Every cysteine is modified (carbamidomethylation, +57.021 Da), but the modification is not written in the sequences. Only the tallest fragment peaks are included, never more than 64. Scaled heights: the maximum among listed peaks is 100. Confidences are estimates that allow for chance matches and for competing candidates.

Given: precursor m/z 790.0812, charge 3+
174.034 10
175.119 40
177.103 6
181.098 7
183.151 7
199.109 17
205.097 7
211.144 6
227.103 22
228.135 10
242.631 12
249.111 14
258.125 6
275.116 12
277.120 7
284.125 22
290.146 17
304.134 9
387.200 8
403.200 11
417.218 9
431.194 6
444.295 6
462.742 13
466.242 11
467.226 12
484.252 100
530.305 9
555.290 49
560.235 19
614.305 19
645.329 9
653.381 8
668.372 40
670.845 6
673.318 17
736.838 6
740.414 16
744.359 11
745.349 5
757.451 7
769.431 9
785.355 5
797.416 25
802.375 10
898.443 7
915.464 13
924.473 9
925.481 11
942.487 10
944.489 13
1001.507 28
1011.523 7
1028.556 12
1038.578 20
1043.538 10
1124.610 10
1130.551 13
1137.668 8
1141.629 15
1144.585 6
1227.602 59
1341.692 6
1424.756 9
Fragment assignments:
ion	m/z
y1 +R	175.119
y2 +D	290.146
y3 +P	387.200
y4 +P	484.252
y4 2+	242.631
y5 +A	555.290
y6 +L	668.372
y7 +E	797.416
y8 +F	944.489
y9 +G	1001.507
y10 +E	1130.551
y11 +P	1227.602
y11 2+	614.305
y12 2+ +L	670.845
b8	802.375
b9 +L	915.464
b10 +I	1028.556
b11 +L	1141.629
b14 +PEG	1424.756
y4-H2O	466.242
y4-NH3	467.226
b8-NH3	785.355
b9-NH3	898.443
b10-NH3	1011.523
b11-NH3	1124.610
int GF-CO	177.103
int LP-CO	183.151
int PE-CO	199.109
int GF	205.097
int LP	211.144
int PE	227.103
int LN	228.135
int FE	277.120
int PEG	284.125
int VGM[Oxidation]	304.134
int VGM[Oxidation]V	403.200
int GM[Oxidation]VL	417.218
int PEGF	431.194
int PEGFE	560.235
int PEGFEL	673.318
Candidates, best first:
1) GDLNVGM[Oxidation]VLILPEGFELAPPDR, probability 99%
Formula: C106H170N26O33S; Theoretical neutral mass: 2367.2144 Da; Explained intensity: 76%; Bond coverage: 14 of 21; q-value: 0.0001; Source protein: Cytochrome f (petA, P23577); Protein positions: 98-119; Stretches of unproven order: G1-V8

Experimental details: Sample from Chlamydomonas reinhardtii. The enzyme used for digestion was trypsin. Instrument of acquisition: Orbitrap Exploris 480.